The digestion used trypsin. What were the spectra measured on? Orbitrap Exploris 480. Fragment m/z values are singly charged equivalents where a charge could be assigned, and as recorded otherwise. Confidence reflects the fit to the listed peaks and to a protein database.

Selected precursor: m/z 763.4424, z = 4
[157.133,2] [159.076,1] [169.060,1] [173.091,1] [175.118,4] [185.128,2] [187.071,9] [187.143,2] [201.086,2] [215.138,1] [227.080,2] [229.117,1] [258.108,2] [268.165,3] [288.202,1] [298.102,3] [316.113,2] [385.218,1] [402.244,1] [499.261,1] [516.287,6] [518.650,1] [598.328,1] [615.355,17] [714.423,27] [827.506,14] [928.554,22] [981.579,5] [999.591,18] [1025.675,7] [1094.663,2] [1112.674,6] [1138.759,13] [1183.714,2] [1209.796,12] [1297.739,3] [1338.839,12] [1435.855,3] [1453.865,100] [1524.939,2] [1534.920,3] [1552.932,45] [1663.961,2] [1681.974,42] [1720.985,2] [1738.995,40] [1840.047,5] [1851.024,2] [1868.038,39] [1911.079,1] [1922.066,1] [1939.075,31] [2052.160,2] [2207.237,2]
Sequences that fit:
  (tmtpro)-AGRPLLIIAEDVEGEALATLVVNNIR, 99%
Modified residues: a TMTpro tag on the N-terminus
Chemical formula: C129[13C]7H233N35[15N]2O41
Precursor mass error: -1.8 ppm
Bond coverage: 19 of 25
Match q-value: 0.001
Fragment annotation: y1 (175.118), y2 (288.202), y3 (402.244), y4 (516.287), y5 (615.355), y6 (714.423), y7 (827.506), y8 (928.554), y9 (999.591), y10 (1112.674), y11 (1183.714), b7 (1025.675), b8 (1138.759), b9 (1209.796), b10 (1338.839), b11 (1453.865), b12 (1552.932), b13 (1681.974), b14 (1738.995), b15 (1868.038), b16 (1939.075), b17 (2052.160), y3-17 (385.218), y4-17 (499.261), y5-17 (598.328), y9-18 (981.579), y10-18 (1094.663), b11-18 (1435.855), b12-18 (1534.920), b13-18 (1663.961), b14-18 (1720.985), b15-17 (1851.024), a12 (1524.939), a15 (1840.047), a16 (1911.079), int. IA-28 (157.133), int. EG-28 (159.076), int. EG-18 (169.060), int. AT (173.091), int. IA (185.128), int. EG (187.071), int. TL-28 (187.143), int. AE (201.086), int. TL (215.138), int. VE (229.117), int. GEA (258.108), int. AED-18 (298.102), int. AED (316.113)